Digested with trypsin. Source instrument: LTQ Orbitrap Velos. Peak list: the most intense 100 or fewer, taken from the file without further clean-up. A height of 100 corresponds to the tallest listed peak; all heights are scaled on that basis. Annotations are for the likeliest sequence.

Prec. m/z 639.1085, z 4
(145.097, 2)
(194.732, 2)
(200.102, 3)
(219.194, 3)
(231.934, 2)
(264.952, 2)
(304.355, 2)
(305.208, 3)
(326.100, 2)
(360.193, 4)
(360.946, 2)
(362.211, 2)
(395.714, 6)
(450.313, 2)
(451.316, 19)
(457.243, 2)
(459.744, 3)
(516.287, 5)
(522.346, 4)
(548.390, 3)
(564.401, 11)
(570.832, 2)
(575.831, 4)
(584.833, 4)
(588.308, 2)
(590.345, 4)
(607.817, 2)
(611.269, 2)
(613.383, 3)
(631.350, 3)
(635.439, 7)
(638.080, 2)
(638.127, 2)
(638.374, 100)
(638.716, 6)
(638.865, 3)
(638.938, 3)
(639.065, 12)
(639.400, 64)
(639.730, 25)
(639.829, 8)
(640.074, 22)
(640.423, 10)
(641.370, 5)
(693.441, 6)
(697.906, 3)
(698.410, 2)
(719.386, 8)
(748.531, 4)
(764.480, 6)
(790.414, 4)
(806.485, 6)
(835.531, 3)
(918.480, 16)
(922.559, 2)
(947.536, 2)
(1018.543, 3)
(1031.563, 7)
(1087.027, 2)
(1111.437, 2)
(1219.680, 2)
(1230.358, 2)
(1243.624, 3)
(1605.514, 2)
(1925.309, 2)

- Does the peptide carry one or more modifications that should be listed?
  Yes, the peptide carries an iTRAQ 8-plex tag on the N-terminus and an iTRAQ 8-plex tag on K19.

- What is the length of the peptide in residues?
  A total of 19 residues.

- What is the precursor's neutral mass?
  Evaluating 4 × (m/z − 1.00728) gives 2552.405 Da.

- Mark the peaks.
  451.316 y1+ +K[iTRAQ8plex]; 564.401 y2+ +L; 693.441 y3+ +E; 764.480 y4+ +A; 922.559 y6+ +SA; 590.345 b3+ +[iTRAQ8plex]-GEV; 719.386 b4+ +E; 790.414 b5+ +A; 918.480 b6+ +Q; 1031.563 b7+ +I; 200.102 internal AQ

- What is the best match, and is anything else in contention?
  [iTRAQ8plex]-GEVEAQIISASELSAAELK[iTRAQ8plex]
ID confidence: very high, 99%

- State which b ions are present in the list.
  b3, b4, b5, b6 and b7.

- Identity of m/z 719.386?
  The peak at m/z 719.386 is the ion b4+, which here means the first 4 residues (GEVE), charge 1+.

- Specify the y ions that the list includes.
  y1, y2, y3, y4 and y6.